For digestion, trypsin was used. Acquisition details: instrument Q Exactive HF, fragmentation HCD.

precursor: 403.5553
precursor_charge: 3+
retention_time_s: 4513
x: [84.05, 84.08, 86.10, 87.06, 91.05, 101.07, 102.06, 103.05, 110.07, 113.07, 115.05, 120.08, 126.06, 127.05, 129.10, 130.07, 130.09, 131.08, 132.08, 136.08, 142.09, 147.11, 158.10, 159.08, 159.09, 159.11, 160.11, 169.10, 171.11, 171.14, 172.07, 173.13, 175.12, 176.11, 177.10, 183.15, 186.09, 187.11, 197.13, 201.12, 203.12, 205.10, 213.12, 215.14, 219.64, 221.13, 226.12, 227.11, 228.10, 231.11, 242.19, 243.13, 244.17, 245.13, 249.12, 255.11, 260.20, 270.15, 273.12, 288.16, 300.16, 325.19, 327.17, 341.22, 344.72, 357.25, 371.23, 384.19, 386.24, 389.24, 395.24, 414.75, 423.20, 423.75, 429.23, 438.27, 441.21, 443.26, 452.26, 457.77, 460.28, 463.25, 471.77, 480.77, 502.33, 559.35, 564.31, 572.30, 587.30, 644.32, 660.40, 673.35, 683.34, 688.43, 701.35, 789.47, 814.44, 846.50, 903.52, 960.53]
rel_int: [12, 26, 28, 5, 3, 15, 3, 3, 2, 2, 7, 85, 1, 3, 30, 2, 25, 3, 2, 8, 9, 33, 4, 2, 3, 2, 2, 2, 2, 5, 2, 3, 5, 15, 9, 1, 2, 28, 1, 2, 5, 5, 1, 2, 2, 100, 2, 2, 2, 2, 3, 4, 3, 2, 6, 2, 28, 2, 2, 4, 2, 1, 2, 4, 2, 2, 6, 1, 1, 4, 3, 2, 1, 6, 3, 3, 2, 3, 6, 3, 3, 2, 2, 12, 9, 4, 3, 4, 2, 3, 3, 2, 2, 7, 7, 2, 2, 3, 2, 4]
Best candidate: TFGGGTK(cm)LEIK, probability 35% or TFGGGTK(cm)LELK, probability 35%
Observed mass: 1207.644 Da
Ion assignments for the first candidate: 84.05: immonium E-H2O | 84.08: immonium K-NH3 | 86.10: immonium L/I | 87.06: internal-GG-CO | 102.06: immonium E | 115.05: internal-GG | 120.08: immonium F | 129.10: y1-H2O | 130.09: y1-NH3 | 131.08: internal-GT-CO | 147.11: y1 | 159.08: internal-GT | 172.07: internal-GGG | 177.10: internal-FG-CO | 205.10: internal-FG | 215.14: internal-LE-CO | 221.13: a2 | 231.11: b2-H2O | 242.19: y2-H2O | 243.13: internal-LE | 249.12: b2 | 260.20: y2 | 270.15: internal-TK(cm)-H2O | 273.12: internal-GGGT | 288.16: internal-TK(cm) | 344.72: y5++ | 371.23: y3-H2O | 386.24: y6-H2O++ | 389.24: y3 | 395.24: y6++ | 414.75: y7-H2O++ | 423.75: y7++ | 429.23: internal-K(cm)LE | 443.26: y8-H2O++ | 452.26: y8++ | 471.77: y9-H2O++ | 480.77: y9++ | 502.33: y4 | 688.43: y5 | 789.47: y6 | 846.50: y7 | 903.52: y8 | 960.53: y9